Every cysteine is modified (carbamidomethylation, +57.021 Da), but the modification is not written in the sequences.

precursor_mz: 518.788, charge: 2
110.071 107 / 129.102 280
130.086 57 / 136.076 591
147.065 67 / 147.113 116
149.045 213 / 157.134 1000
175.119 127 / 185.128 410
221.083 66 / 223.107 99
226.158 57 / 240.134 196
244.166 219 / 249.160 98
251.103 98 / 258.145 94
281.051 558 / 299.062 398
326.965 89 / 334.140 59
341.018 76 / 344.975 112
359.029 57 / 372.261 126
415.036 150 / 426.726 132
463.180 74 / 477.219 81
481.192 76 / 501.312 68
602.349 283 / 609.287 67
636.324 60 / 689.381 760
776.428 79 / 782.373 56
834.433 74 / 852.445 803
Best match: ALYSTEKPK
Estimated confidence: 0.99
Other possibilities: none in contention
Modifications: none
Molecular formula: C47H77N11O15
Intensity explained: 67%
Bond coverage: 6 of 8
Peak labels: 147.11 -> y1 +K; 244.17 -> y2 +P; 372.26 -> y3 +K; 602.35 -> y5 +TE; 689.38 -> y6 +S; 852.45 -> y7 +Y; 426.73 -> y7^2; 185.13 -> b2 +AL; 129.10 -> y1-H2O; 130.09 -> y1-NH3; 834.43 -> y7-H2O; 157.13 -> a2; 223.11 -> internal YS-CO; 240.13 -> internal EK-H2O; 251.10 -> internal YS; 258.15 -> internal EK; 481.19 -> internal YSTE; 136.08 -> imm(Y)

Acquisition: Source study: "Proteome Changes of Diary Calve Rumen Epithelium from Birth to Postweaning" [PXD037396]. Sampled organism(s): Bos taurus. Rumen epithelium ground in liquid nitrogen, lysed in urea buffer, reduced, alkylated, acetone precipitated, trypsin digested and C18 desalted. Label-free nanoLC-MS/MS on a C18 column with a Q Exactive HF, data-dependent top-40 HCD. The sample: strain: Holstein; material: rumen epithelium. The protease used was trypsin. MS instrument: Q Exactive HF | fragmentation: HCD.